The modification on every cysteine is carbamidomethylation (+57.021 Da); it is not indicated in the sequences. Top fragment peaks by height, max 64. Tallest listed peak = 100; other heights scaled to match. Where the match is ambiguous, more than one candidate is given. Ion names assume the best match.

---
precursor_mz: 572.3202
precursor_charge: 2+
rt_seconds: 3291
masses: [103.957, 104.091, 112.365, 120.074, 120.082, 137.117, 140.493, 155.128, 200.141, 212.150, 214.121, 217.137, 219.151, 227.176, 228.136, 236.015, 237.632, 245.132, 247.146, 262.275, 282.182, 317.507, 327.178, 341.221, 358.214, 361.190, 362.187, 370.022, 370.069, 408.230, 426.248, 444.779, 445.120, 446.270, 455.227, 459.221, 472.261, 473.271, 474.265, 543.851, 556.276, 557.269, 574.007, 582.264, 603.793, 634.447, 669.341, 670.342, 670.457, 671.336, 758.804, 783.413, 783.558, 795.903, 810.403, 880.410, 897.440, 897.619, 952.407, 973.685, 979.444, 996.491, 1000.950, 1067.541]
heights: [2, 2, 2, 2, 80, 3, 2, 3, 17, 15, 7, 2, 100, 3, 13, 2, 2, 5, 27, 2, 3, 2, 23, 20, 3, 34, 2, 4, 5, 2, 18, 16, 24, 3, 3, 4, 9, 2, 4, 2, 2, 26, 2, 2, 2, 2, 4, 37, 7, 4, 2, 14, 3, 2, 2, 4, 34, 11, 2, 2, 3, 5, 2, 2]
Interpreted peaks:
219.151: a2
120.082: imm. F
361.190: b3
247.146: b2
327.178: y3
341.221: int NIL
426.248: y4
200.141: int NI-CO
212.150: y2
228.136: int NI
472.261: int NILM
214.121: int VN
245.132: int LM
137.117: y1-H2O
358.214: int ILM
155.128: y1
227.176: int IL
362.187: b3 iso1
473.271: int NILM iso1
408.230: y4-H2O
217.137: int LM-CO
Best match: FVNILMVDGK(+8) (high)
Modified residues: a heavy SILAC label on K10
Molecular formula: C46[13C]6H86N10[15N]2O14S
Mass error: +0.8 ppm
Explained intensity: 60%
Bond coverage: 6 of 9
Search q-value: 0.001
Taxon: Escherichia coli

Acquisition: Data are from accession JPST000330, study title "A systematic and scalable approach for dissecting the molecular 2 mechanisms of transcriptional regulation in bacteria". Taxonomy: Escherichia coli. SILAC-labelled E. coli lysates were enriched for proteins binding immobilised promoter DNA versus scrambled DNA, digested and analysed by LC-MS/MS on an LTQ Orbitrap Elite. Digested with trypsin. Spectra were recorded on LTQ Orbitrap Elite using HCD fragmentation.